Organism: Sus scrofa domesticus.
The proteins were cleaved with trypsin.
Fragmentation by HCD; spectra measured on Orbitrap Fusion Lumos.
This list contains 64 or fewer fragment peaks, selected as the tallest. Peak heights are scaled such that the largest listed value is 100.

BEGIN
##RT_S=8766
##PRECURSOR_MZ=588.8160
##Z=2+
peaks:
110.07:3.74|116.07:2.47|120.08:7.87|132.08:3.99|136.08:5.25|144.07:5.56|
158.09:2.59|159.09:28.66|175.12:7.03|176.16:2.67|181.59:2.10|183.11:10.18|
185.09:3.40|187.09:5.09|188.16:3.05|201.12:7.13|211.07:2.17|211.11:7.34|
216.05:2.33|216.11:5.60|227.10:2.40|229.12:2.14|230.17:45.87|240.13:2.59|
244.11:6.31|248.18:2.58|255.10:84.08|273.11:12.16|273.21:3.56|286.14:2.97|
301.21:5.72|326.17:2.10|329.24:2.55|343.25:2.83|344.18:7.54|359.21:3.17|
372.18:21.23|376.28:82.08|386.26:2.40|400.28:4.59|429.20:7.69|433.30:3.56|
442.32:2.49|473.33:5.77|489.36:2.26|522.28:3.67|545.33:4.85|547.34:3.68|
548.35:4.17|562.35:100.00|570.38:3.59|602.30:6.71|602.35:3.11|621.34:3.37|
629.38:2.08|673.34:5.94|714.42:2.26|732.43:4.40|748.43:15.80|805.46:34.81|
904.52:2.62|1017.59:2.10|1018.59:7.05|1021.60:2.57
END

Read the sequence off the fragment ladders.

Precursor: m/z 588.8160; charge: 2+; neutral mass: 1175.617 Da.

y series, reading in from the C-terminus, initial value water plus a proton (19.018):
y1 376.28: +357.26 = K(+229.16)
y2 562.35: +186.07 = W
y3 748.43: +186.08 = W
y4 805.46: +57.03 = G
y5 904.52: +99.06 = V
End of the y ladder to MH+: 272.10 = a gap (residues unknown)

b ions: N-terminus first, starting mass one proton (1.007):
b1 144.07: +143.06 = T with the terminal +42.01
b2 273.11: +129.04 = E
b3 372.18: +99.07 = V
b4 429.20: +57.02 = G
Beyond the last b ion, up to the whole peptide (MH+, less water): 729.41 = a gap (residues unknown)

It matches (ac)-TEVGWWK(tmt), which is 1175.618 Da by calculation.

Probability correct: 0.99
Labelled peaks: 562.35 y(2); 255.10 b(2)-H2O; 376.28 y(1); 230.17 intact tag; 805.46 y(4); 159.09 imm. W; 372.18 b(3); 748.43 y(3); 273.11 b(2); 429.20 b(4); 344.18 a(3); 211.11 int. EV-H2O; 201.12 int. EV-CO; 244.11 int. GW; 216.11 int. GW-CO; 144.07 b(1); 545.33 y(2)-NH3; 286.14 int. EVG; 904.52 y(5); 116.07 a(1); 229.12 int. EV